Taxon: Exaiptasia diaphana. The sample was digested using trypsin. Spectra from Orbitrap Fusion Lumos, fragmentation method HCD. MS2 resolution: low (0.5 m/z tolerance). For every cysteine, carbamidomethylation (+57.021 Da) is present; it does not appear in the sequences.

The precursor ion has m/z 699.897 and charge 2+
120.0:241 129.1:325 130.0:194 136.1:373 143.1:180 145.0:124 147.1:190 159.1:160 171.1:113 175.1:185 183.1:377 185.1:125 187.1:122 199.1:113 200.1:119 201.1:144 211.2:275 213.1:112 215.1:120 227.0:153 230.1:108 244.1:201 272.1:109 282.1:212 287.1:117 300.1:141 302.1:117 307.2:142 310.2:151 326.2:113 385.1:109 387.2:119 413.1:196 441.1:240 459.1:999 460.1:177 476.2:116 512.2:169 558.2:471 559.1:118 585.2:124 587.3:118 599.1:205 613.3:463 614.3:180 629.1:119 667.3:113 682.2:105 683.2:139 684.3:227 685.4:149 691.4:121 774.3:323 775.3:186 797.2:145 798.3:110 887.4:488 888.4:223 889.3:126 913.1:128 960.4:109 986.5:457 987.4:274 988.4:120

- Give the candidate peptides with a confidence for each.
  DSPIVLAQVESLK (secure, 99%)

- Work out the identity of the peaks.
  y1-H2O 129.1
y1 147.1
a2 175.1
b2-H2O 185.1
a3 272.1
b3 300.1
a4 385.1
b4 413.1
y4 476.2
b5 512.2
y5-NH3 558.2
y5-NH3 iso1 559.1
y7 774.3
y7 iso1 775.3
y8 887.4
y8 iso1 888.4
y9 986.5
y9 iso1 987.4